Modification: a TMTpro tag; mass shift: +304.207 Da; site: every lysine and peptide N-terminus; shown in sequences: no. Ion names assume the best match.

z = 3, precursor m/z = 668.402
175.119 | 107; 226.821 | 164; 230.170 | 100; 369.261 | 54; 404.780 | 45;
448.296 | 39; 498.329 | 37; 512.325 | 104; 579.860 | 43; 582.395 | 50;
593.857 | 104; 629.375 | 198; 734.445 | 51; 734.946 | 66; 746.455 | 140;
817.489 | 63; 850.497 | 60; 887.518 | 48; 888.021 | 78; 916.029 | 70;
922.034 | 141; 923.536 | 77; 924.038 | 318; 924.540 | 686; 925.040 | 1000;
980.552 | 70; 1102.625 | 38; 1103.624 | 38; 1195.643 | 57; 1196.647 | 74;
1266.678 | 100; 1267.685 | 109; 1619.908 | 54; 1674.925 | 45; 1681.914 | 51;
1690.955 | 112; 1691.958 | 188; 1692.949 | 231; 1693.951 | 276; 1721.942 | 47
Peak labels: 175.119 y1 +R; 746.455 y6; 817.489 y7 +A; 980.552 y8 +Y; 1195.643 y10 +SQ; 1266.678 y11 +A; 369.261 b1²⁺ +K; 404.780 b2²⁺ +A; 448.296 b3²⁺ +S; 512.325 b4²⁺ +Q; 593.857 b5²⁺ +Y; 629.375 b6²⁺ +A; 734.445 b8²⁺ +PL; 734.946 b8²⁺ iso1; 1196.647 y10 iso1; 1267.685 y11 iso1
Candidates, best first:
* KASQYAPLFTLR, probability 99%
Modified residues: only the fixed ones
Calculated mass: 2002.1861 Da
Matched intensity: 26%
Cleavages seen: 8 of 11
From protein: Putative regulator for granula-associated protein (Bd0223, Q6MR75)
Position in protein: 77-88
Protein's organism: Bdellovibrio bacteriovorus
Residues whose order the peaks leave open: P7-L8, F9-L11

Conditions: This sample is of Bdellovibrio bacteriovorus HD100 origin. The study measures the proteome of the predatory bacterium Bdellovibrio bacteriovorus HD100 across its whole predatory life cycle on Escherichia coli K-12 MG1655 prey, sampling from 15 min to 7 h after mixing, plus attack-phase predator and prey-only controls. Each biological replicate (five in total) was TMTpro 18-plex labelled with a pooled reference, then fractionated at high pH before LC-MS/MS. Sample details: strain: HD100 and K-12 MG1655; material: cell pellet; genotype: wild type; medium: Ca/HEPES buffer. The peptides result from digestion with trypsin. Instrument of acquisition: Orbitrap Fusion Lumos.